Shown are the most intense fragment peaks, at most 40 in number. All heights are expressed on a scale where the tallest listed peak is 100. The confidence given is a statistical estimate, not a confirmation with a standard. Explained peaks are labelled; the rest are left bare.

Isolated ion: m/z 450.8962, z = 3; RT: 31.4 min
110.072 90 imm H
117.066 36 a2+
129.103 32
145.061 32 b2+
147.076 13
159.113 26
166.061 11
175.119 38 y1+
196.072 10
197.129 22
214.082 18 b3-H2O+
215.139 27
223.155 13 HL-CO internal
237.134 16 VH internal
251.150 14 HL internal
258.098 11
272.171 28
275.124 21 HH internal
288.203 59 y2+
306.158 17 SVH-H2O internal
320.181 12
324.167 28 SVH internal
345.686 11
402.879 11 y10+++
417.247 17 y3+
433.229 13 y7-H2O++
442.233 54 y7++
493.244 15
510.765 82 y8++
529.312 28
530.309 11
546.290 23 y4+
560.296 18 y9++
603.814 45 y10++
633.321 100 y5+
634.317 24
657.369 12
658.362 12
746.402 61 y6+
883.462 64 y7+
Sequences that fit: {"GSSVHHLSEELR": "99%"}
Modified residues: none; Formula: C56H91N19O20; Calculated mass: 1349.6688 Da; Error: -1.5 ppm; Backbone bonds with an ion: 10 of 11; Organism: Mus musculus

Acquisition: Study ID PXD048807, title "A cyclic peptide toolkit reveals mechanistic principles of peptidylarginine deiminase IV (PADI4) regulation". Sample species: Mus musculus. Conditions of this sample: strain: E14 mouse embryonic stem cells; material: cell lysate; genotype: stable expression of human PADI4; extract: cyclic peptide pull-down. enzyme=trypsin. Instrument and fragmentation method: Q Exactive, HCD.